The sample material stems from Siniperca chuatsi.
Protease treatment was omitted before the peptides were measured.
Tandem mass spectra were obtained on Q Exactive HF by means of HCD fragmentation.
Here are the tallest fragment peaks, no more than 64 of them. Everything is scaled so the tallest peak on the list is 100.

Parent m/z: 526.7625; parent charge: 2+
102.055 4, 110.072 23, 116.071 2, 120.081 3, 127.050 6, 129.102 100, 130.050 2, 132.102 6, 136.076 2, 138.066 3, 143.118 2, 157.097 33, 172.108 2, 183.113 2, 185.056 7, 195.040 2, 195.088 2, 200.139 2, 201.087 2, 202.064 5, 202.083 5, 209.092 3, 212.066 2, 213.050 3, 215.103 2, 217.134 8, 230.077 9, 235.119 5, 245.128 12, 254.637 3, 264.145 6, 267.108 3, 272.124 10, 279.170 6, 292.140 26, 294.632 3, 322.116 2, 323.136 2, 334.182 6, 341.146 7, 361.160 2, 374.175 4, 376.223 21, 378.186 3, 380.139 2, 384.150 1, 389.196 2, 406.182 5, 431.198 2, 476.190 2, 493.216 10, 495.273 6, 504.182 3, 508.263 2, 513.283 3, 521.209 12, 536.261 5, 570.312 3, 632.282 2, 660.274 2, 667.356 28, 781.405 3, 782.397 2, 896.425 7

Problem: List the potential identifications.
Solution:
  GVDNPGHPFI: 0.99

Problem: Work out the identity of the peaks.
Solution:
- a2, 129.10
- b2, 157.10
- y6, 667.36
- int. PGH, 292.14
- immonium H, 110.07
- y3, 376.22
- int. PF, 245.13
- b3, 272.12
- int. DN, 230.08
- int. PF-CO, 217.13
- y8, 896.43
- y1, 132.10
- y2, 279.17
- y4-H2O, 495.27
- y6++, 334.18
- int. DN-CO, 202.08
- int. NPGH, 406.18
- int. HP, 235.12
- int. PGHPF, 536.26
- y4, 513.28
- immonium F, 120.08
- y7, 781.41
- int. VD, 215.10
- int. PGHP, 389.20
- b7-NH3, 660.27
- int. GH, 195.09
- int. DNPG, 384.15

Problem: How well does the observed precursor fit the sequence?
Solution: The calculated m/z comes out at 526.7616, for an error of +1.7 ppm.

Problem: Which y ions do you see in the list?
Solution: y1, y2, y3, y4, y6, y7 and y8.

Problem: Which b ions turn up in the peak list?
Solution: b2 and b3.

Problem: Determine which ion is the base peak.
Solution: m/z 129.102 is identified as a2, representing the first 2 residues (GV), charge 1+, minus CO.